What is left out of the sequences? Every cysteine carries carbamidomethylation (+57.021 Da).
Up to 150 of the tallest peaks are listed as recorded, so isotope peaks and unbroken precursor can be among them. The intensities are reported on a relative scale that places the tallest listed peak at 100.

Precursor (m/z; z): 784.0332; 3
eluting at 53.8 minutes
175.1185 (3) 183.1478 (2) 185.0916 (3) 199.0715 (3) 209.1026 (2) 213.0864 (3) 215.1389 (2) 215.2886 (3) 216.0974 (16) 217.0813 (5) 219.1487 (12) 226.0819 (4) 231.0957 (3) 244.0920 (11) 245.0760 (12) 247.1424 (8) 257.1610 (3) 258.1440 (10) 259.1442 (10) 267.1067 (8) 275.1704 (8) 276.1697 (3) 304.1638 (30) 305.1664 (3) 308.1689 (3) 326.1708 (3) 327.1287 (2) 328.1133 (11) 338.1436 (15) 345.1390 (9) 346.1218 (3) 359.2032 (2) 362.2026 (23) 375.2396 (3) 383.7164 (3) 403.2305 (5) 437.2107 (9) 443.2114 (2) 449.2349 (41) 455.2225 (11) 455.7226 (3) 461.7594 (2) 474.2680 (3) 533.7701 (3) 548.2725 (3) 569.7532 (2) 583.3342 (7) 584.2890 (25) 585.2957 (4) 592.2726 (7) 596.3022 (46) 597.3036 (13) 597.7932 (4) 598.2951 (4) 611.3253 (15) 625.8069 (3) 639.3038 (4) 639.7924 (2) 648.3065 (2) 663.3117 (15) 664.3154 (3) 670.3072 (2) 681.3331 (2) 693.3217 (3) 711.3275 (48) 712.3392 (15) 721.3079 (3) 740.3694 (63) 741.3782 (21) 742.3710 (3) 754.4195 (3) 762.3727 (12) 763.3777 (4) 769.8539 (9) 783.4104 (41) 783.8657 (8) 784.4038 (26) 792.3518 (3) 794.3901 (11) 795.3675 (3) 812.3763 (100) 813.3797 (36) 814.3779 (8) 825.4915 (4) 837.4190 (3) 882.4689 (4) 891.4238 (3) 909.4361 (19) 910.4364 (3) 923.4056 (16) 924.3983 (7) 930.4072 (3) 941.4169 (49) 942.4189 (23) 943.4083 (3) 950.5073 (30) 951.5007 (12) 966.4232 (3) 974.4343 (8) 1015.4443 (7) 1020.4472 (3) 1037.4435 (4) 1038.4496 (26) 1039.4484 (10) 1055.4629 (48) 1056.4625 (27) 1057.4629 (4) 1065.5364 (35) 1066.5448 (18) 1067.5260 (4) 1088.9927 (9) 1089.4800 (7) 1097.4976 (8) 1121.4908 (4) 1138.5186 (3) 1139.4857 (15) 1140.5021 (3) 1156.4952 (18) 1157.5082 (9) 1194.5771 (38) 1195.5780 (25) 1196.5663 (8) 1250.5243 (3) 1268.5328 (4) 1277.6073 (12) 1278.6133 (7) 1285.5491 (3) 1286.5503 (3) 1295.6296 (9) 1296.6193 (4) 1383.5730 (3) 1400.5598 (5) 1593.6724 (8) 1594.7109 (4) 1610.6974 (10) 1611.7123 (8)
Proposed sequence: GVFVAHEPLDETNETDFSSQK (high)
Modified residues: none
Formula: C102H152N26O38
Intensity explained: 76%
Bonds covered: 18 of 20
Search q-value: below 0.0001
Organism: Nasonia vitripennis
Observed mass: 2349.078 Da
Residues whose order the peaks leave open: G1-V2, Q20-K21
Labelled peaks: 275.1704 -> y2, 362.2026 -> y3, 449.2349 -> y4, 596.3022 -> y5, 711.3275 -> y6, 812.3763 -> y7, 941.4169 -> y8, 1055.4629 -> y9, 1156.4952 -> y10, 1285.5491 -> y11, 1400.5598 -> y12, 1610.6974 -> y14, 974.4343 -> y17^2+, 1097.4976 -> y19^2+, 304.1638 -> b3, 403.2305 -> b4, 474.2680 -> b5, 611.3253 -> b6, 740.3694 -> b7, 837.4190 -> b8, 950.5073 -> b9, 1065.5364 -> b10, 1194.5771 -> b11, 597.7932 -> b11^2+, 1295.6296 -> b12, 648.3065 -> b12^2+, 769.8539 -> b14^2+, 1038.4496 -> b19^2+, 257.1610 -> y2-18, 258.1440 -> y2-17, 693.3217 -> y6-18, 923.4056 -> y8-18, 1037.4435 -> y9-18, 1139.4857 -> y10-17, 569.7532 -> y10-18^2+, 1268.5328 -> y11-17, 1383.5730 -> y12-17, 1593.6724 -> y14-17, 930.4072 -> y16-17^2+, 1015.4443 -> y18-17^2+, 1088.9927 -> y19-17^2+, 1277.6073 -> b12-18, 639.3038 -> b12-18^2+, 276.1697 -> a3, 375.2396 -> a4, 583.3342 -> a6, 199.0715 -> int(TD-18), 209.1026 -> int(AH), 213.0864 -> int(ET-18), 216.0974 -> int(TN), 217.0813 -> int(TD), 219.1487 -> int(VF-28), 226.0819 -> int(NE-18), 231.0957 -> int(ET), 244.0920 -> int(NE), 245.0760 -> int(DE), 247.1424 -> int(VF), 267.1067 -> int(HE), 308.1689 -> int(VAH), 326.1708 -> int(PLD), 327.1287 -> int(ETN-18), 328.1133 -> int(DET-18), 338.1436 -> int(AHE), 345.1390 -> int(ETN), 346.1218 -> int(DET), 437.2107 -> int(VAHE), 305.1664 -> b3 13C, 597.3036 -> y5 13C, 598.2951 -> b11^2+ 13C, 741.3782 -> b7 13C, 813.3797 -> y7 13C, 814.3779 -> y7 13C2, 942.4189 -> y8 13C, 1056.4625 -> y9 13C, 1057.4629 -> y9 13C2, 1066.5448 -> b10 13C, 1157.5082 -> y10 13C, 1195.5780 -> b11 13C, 1278.6133 -> b12-18 13C, 1286.5503 -> y11 13C, 1611.7123 -> y14 13C

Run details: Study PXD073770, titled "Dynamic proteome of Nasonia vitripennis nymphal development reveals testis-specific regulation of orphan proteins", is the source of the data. Taxon: Nasonia vitripennis. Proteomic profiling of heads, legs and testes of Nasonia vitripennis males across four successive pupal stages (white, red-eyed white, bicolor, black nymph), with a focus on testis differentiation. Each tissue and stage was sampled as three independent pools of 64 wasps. The protease here was trypsin. Spectra from Q Exactive HF.